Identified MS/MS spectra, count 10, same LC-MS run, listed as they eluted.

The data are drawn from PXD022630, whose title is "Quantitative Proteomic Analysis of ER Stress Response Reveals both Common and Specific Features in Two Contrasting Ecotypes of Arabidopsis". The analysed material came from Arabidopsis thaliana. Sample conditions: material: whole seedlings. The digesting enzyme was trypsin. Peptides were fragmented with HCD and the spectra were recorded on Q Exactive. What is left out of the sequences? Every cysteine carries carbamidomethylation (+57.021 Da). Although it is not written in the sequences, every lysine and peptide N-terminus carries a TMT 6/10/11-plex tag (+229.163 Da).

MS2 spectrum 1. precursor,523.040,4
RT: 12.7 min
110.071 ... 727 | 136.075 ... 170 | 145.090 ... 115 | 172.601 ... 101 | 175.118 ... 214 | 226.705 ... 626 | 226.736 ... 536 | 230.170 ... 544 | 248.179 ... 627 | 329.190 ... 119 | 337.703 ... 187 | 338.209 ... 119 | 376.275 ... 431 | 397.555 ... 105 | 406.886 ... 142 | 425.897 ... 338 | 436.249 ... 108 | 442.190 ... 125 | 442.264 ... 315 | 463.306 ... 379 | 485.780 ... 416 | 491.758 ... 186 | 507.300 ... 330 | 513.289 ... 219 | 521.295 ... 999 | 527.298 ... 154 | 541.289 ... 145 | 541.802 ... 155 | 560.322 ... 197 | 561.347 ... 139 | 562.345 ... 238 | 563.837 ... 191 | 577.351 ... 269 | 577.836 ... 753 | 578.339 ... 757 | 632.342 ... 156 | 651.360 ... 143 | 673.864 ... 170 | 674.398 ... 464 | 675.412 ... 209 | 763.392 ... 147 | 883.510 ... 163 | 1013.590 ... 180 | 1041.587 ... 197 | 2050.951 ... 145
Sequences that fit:
  RPITADSALM(ox)NPNSK, near certain, 99%
Annotated peaks: 230.17 = intact tag, 329.19 = y4-17^2+, 337.70 = y4^2+, 338.21 = y4^2+ M+1, 376.28 = y1, 442.26 = b6^2+, 463.31 = y2, 485.78 = b7^2+, 521.30 = b8^2+, 577.35 = y3, 577.84 = b9^2+, 578.34 = b9^2+ M+1, 651.36 = b10^2+, 674.40 = y4, 675.41 = y4 M+1, 883.51 = b6, 1013.59 = a8, 1041.59 = b8

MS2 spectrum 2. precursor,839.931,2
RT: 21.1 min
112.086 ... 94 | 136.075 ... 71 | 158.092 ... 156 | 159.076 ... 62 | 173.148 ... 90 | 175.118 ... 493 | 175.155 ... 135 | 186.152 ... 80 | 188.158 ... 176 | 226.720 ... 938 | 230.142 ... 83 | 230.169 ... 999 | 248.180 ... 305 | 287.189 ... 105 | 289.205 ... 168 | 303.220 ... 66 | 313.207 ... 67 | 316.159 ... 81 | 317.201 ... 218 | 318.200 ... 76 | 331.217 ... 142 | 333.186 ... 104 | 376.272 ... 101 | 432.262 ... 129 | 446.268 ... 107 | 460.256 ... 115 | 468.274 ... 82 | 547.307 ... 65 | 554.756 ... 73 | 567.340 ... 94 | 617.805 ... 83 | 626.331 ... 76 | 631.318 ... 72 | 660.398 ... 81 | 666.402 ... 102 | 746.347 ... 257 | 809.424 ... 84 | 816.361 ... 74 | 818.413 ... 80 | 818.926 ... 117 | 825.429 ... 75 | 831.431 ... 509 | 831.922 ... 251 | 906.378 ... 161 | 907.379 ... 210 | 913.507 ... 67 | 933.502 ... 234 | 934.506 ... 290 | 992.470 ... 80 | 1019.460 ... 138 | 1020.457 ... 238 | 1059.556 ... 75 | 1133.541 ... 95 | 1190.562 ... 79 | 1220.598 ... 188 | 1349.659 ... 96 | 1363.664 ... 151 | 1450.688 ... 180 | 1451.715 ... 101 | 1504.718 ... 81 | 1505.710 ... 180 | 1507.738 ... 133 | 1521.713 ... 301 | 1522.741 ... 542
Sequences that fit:
  TEGNDCLITISAR, near certain, 99%
Annotated peaks: 112.09 = immonium R-17, 158.09 = y1-17, 175.12 = y1, 230.17 = intact tag, 303.22 = a1, 316.16 = y3-17, 331.22 = b1, 333.19 = y3, 432.26 = a2, 446.27 = y4, 460.26 = b2, 547.31 = y5, 631.32 = b4, 660.40 = y6, 746.35 = b5, 906.38 = b6, 933.50 = y8, 1019.46 = b7, 1504.72 = b12

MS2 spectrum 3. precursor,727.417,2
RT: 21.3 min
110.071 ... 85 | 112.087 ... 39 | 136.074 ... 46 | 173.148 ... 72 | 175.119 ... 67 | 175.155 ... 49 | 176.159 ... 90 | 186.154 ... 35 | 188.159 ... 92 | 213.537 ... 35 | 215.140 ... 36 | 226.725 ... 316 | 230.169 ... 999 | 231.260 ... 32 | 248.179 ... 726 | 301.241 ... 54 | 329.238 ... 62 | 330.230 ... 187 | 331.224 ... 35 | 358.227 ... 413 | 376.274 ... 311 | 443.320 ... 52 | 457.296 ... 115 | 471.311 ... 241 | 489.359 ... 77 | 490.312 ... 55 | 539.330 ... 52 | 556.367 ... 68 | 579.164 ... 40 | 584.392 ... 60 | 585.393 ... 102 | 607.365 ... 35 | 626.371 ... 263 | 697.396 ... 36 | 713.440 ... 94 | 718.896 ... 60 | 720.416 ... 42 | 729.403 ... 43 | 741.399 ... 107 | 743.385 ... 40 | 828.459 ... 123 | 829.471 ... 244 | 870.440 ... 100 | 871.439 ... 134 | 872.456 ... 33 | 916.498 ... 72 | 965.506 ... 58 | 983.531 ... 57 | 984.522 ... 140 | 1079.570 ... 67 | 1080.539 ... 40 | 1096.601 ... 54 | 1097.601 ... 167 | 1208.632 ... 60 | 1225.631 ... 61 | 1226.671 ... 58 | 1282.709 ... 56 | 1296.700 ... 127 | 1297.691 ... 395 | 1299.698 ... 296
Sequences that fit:
  QLLEDSYK, near certain, 99%
Annotated peaks: 136.07 = immonium Y, 230.17 = intact tag, 330.23 = a1, 358.23 = b1, 376.27 = y1, 443.32 = a2, 471.31 = b2, 539.33 = y2, 584.39 = b3, 626.37 = y3, 713.44 = b4, 718.90 = p-17^2+, 741.40 = y4, 828.46 = b5, 870.44 = y5, 965.51 = y6-18, 983.53 = y6, 1079.57 = y7-17, 1096.60 = y7

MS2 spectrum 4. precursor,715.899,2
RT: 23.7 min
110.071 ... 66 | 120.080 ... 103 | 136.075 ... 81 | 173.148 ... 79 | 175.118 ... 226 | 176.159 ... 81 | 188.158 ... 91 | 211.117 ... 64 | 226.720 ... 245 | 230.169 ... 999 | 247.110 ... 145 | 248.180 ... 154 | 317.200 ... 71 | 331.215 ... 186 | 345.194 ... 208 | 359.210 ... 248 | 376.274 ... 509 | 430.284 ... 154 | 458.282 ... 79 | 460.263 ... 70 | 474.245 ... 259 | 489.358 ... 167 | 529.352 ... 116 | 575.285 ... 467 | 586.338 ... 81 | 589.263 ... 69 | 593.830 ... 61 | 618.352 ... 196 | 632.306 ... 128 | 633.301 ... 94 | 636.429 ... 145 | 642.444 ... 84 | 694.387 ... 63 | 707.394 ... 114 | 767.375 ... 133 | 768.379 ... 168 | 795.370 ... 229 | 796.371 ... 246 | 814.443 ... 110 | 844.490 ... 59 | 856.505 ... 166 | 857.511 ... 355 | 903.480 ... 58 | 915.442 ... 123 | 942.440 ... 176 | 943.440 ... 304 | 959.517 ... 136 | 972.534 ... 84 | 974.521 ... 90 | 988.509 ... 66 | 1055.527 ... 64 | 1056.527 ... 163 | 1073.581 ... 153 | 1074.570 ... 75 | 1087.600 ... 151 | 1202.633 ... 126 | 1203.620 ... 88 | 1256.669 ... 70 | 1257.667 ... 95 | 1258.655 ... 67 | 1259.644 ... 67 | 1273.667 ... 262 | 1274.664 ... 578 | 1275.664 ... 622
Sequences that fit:
  ETDGYFIK, near certain, 99%
Annotated peaks: 120.08 = immonium F, 136.08 = immonium Y, 230.17 = intact tag, 331.22 = a1, 359.21 = b1, 376.27 = y1, 460.26 = b2, 489.36 = y2, 575.29 = b3, 632.31 = b4, 633.30 = b4 M+1, 636.43 = y3, 707.39 = p-17^2+, 767.38 = a5, 795.37 = b5, 856.51 = y5, 942.44 = b6, 1055.53 = b7

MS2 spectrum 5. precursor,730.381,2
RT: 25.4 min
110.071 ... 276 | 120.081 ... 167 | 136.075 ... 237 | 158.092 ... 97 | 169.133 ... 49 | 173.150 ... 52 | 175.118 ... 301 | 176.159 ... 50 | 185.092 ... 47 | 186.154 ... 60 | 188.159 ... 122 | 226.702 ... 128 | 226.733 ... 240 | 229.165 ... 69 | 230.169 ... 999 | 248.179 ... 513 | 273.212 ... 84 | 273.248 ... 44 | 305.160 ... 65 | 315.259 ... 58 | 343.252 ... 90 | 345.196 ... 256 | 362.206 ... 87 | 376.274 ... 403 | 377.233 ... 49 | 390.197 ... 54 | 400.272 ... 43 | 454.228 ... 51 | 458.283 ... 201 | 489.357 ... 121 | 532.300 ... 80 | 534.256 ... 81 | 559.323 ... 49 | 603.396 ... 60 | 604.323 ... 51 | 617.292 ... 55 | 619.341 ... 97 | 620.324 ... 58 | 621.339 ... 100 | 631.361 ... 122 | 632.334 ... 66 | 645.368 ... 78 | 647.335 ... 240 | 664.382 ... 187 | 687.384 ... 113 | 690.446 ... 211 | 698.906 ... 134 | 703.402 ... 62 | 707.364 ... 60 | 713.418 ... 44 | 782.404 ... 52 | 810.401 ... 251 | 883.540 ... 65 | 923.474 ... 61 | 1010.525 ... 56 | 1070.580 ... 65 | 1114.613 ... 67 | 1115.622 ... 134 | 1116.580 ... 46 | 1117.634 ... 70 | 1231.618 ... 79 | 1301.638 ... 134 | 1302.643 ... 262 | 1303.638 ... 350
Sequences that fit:
  CSGLYLSQFR, near certain, 99%
Annotated peaks: 120.08 = immonium F, 136.08 = immonium Y, 158.09 = y1-17, 175.12 = y1, 230.17 = intact tag, 305.16 = y2-17, 362.21 = a1, 390.20 = b1, 534.26 = b3, 619.34 = a4, 632.33 = y5-18, 647.34 = b4, 782.40 = a5, 810.40 = b5, 923.47 = b6, 1010.53 = b7, 1070.58 = y9

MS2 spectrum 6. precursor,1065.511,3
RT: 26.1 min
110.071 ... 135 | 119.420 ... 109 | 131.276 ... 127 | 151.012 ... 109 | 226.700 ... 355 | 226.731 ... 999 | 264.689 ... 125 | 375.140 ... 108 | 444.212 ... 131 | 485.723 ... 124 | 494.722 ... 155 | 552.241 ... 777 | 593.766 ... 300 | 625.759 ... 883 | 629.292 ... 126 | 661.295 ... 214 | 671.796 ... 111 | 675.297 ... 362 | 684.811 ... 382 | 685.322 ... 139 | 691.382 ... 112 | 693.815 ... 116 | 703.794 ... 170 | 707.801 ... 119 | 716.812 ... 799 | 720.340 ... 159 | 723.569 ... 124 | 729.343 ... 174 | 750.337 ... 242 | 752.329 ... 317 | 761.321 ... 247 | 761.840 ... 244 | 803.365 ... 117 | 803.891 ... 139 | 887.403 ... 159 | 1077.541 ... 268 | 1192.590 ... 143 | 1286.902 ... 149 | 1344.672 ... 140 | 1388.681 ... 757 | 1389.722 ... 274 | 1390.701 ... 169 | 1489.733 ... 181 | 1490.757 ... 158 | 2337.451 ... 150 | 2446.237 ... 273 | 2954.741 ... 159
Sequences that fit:
  GTMCAHTDM(ox)VTAIATPVDNSDVIVTSSR, very likely, 90%
Annotated peaks: 110.07 = immonium H, 444.21 = b6^2+, 485.72 = b7-18^2+, 494.72 = b7^2+, 552.24 = b8^2+, 625.76 = b9^2+, 661.30 = b4-18, 675.30 = b10^2+, 716.81 = b11-18^2+, 750.34 = b5, 752.33 = b12-18^2+, 761.32 = b12^2+, 887.40 = b6, 1077.54 = y10, 1192.59 = y11, 1388.68 = y13, 1489.73 = y14, 1490.76 = y14 M+1

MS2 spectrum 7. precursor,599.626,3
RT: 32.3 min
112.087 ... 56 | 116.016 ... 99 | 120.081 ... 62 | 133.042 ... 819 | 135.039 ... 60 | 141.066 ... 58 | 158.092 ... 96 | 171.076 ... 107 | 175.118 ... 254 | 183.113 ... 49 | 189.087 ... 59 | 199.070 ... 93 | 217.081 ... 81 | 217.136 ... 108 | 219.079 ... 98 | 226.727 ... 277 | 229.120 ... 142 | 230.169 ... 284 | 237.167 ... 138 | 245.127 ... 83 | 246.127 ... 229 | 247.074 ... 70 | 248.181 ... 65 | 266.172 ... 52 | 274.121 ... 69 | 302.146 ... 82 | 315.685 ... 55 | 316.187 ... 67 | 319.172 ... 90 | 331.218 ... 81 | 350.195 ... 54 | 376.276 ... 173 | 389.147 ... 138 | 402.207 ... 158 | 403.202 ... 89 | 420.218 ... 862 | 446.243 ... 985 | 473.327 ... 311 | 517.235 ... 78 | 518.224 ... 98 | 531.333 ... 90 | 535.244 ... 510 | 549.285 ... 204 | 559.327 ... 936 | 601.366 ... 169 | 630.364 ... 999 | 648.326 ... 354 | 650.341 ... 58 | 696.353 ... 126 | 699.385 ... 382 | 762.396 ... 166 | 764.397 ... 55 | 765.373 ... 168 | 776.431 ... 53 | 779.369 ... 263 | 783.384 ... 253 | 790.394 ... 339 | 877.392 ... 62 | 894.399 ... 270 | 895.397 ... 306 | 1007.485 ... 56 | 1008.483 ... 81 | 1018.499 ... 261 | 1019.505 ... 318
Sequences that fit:
  TDIACLDMLDTGSR, near certain, 99%
Annotated peaks: 112.09 = immonium R-17, 133.04 = immonium C(cam), 158.09 = y1-17, 175.12 = y1, 189.09 = int DT-28, 199.07 = int DT-18, 217.08 = int DT, 219.08 = int DM-28, 229.12 = int DI, 230.17 = intact tag, 245.13 = y2-17, 246.13 = int CL-28, 247.07 = int DM, 274.12 = int CL, 302.15 = y3-17, 319.17 = y3, 331.22 = b1, 389.15 = int CLD, 402.21 = y4-18, 420.22 = y4, 446.24 = b2, 517.24 = y5-18, 518.22 = y5-17, 531.33 = a3, 535.24 = y5, 559.33 = b3, 630.36 = b4, 648.33 = y6, 762.40 = a5, 779.37 = y7, 790.39 = b5, 894.40 = y8, 895.40 = y8 M+1, 1007.49 = y9, 1018.50 = b7, 1019.51 = b7 M+1

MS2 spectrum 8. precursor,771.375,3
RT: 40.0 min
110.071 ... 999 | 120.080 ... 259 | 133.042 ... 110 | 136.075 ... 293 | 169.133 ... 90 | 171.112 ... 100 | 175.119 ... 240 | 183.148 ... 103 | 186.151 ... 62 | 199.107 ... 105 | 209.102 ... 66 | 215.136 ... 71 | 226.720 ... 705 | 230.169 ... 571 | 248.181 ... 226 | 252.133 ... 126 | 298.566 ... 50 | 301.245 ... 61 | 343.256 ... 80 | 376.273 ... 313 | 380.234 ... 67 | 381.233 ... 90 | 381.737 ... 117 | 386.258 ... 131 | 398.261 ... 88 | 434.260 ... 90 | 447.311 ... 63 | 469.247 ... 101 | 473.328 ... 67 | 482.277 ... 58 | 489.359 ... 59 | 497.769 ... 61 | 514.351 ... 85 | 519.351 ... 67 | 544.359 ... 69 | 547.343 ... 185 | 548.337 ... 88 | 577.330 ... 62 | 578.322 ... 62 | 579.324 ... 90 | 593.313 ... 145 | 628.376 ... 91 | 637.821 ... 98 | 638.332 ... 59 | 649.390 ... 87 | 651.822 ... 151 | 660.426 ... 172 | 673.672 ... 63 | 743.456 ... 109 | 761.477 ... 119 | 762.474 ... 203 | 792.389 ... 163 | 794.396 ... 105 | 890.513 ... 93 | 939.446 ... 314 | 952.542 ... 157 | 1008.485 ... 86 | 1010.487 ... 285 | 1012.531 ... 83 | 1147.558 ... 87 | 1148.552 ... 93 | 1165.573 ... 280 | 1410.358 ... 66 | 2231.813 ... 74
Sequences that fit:
  FGLLTECDHAFCIACIR, near certain, 99%
Annotated peaks: 110.07 = immonium H, 120.08 = immonium F, 133.04 = immonium C(cam), 175.12 = y1, 230.17 = intact tag, 434.26 = b2, 519.35 = a3, 547.34 = b3, 548.34 = b3 M+1, 651.82 = b9^2+, 660.43 = b4, 743.46 = b5-18, 761.48 = b5, 792.39 = y6, 890.51 = b6, 939.45 = y7, 1010.49 = y8, 1147.56 = y9, 1148.55 = y9 M+1, 1165.57 = b8

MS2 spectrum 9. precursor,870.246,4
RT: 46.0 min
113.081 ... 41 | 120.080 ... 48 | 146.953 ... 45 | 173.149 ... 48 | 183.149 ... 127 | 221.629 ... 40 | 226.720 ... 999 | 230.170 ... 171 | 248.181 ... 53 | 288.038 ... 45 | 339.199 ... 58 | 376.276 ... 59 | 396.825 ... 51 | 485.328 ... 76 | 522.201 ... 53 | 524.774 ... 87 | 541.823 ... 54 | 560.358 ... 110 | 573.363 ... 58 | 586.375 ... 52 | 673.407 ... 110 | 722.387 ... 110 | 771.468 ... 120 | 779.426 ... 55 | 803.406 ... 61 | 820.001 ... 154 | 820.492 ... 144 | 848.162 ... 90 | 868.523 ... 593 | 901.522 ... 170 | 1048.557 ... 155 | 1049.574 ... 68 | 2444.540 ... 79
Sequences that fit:
  AALTSLDM(ox)PLQGVSLPPPLADKVEPSK, very likely, 90%
Annotated peaks: 230.17 = intact tag, 339.20 = int PLQ, 376.28 = y1, 485.33 = b3, 560.36 = y3, 573.36 = y6^2+, 586.38 = b4, 673.41 = b5, 771.47 = y10^2+, 820.00 = y11^2+, 820.49 = y11^2+ M+1, 868.52 = y12^2+, 901.52 = b7, 1048.56 = b8, 1049.57 = b8 M+1

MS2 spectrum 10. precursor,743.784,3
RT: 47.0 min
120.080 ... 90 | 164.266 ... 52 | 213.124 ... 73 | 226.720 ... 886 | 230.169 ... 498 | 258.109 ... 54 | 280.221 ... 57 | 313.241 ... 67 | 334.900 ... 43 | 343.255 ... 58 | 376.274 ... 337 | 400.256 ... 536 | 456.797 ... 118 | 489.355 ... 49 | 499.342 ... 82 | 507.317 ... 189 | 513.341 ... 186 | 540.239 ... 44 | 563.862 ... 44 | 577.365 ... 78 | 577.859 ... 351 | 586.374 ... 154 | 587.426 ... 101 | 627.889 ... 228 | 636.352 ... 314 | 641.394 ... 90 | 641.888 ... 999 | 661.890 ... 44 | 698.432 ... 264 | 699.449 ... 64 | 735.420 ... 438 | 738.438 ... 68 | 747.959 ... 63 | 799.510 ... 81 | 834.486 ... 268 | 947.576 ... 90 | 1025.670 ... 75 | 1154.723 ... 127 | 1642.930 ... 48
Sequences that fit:
  KPDILEQLVVEMK, near certain, 99%
Annotated peaks: 230.17 = intact tag, 258.11 = int EQ, 376.27 = y1, 400.26 = b3^2+, 456.80 = b4^2+, 507.32 = y2, 513.34 = b5^2+, 577.86 = b6^2+, 587.43 = b1, 636.35 = y3, 641.89 = b7^2+, 698.43 = b8^2+, 735.42 = y4, 747.96 = b9^2+, 799.51 = b3, 834.49 = y5, 947.58 = y6, 1025.67 = b5, 1154.72 = b6, 1642.93 = y12